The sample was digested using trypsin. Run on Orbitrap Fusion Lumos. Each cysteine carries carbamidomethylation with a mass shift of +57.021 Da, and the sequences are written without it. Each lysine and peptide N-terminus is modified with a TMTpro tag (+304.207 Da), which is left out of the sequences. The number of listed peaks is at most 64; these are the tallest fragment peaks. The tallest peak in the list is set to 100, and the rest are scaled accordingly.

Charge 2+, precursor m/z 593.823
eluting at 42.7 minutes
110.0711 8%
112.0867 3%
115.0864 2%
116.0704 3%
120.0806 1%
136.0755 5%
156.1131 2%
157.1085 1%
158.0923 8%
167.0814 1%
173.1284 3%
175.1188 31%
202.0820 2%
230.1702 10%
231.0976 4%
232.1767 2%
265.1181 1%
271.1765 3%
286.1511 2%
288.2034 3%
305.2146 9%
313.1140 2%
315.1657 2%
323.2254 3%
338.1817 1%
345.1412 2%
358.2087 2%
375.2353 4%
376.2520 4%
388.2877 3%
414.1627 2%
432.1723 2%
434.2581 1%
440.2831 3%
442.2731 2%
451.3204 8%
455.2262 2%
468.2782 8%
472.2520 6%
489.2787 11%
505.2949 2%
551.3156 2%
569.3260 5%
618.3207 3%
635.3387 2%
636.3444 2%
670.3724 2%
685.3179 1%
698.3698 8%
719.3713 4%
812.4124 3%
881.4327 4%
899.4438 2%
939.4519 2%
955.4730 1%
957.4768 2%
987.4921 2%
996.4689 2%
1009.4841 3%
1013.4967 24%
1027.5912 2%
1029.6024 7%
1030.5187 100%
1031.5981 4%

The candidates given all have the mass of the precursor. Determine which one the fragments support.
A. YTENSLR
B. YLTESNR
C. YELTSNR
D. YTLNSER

A, that is, YTENSLR. The matched b and y ions number 11 for A, 3 for B, 3 for C and 5 for D.

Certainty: 99%
Ions assigned: [(175.1188, "y1"), (288.2034, "y2"), (375.2353, "y3"), (489.2787, "y4"), (618.3207, "y5"), (719.3713, "y6"), (468.2782, "b1"), (569.3260, "b2"), (698.3698, "b3"), (812.4124, "b4"), (899.4438, "b5"), (157.1085, "y1-H2O"), (158.0923, "y1-NH3"), (271.1765, "y2-NH3"), (358.2087, "y3-NH3"), (472.2520, "y4-NH3"), (551.3156, "b2-H2O"), (881.4327, "b5-H2O"), (440.2831, "a1"), (670.3724, "a3"), (315.1657, "int NSL"), (345.1412, "int TEN"), (432.1723, "int TENS"), (112.0867, "imm(R-NH3)"), (136.0755, "imm(Y)"), (305.2146, "intact tag")]